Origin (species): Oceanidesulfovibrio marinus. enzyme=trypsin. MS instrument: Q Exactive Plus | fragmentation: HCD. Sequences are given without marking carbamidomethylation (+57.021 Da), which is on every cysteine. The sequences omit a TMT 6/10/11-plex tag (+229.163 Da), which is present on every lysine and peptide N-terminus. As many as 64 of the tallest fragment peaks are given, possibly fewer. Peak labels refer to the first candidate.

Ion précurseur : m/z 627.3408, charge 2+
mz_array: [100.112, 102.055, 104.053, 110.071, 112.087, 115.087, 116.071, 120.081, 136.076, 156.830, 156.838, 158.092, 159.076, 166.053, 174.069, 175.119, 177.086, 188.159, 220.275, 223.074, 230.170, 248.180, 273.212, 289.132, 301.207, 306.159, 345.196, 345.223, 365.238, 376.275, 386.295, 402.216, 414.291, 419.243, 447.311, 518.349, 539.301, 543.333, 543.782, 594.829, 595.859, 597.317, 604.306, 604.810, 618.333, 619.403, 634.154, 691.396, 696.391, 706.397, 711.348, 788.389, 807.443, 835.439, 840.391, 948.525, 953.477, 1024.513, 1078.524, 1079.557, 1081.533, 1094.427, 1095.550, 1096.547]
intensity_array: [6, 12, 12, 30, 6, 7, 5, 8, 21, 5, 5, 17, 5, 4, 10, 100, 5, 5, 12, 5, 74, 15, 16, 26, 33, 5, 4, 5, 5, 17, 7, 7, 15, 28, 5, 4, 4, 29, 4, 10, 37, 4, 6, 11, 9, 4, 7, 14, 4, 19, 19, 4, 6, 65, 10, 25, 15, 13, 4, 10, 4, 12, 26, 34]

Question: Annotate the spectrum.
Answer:
- y(1), 175.119
- y(2), 306.159
- y(3), 419.243
- y(5), 711.348
- y(6), 840.391
- y(7), 953.477
- b(1), 301.207
- b(2), 414.291
- b(3), 543.333
- b(4), 706.397
- b(5), 835.439
- b(6), 948.525
- b(7), 1079.557
- y(1)-NH3, 158.092
- y(2)-NH3, 289.132
- y(3)-NH3, 402.216
- a(1), 273.212
- a(2), 386.295
- a(5), 807.443
- precursor-H2O++, 618.333
- E immonium, 102.055
- M immonium, 104.053
- R-NH3 immonium, 112.087
- Y immonium, 136.076
- cleaved tag, 230.170

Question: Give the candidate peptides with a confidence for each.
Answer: AIEYEIMR
Confidence: 0.99

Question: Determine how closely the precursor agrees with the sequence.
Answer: We calculate m/z 627.3417, so the error is -1.4 ppm.

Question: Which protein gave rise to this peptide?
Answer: Aspartyl/glutamyl-tRNA(Asn/Gln) amidotransferase subunit B (gatB, A0A6P1ZJX9), residues 226 to 233.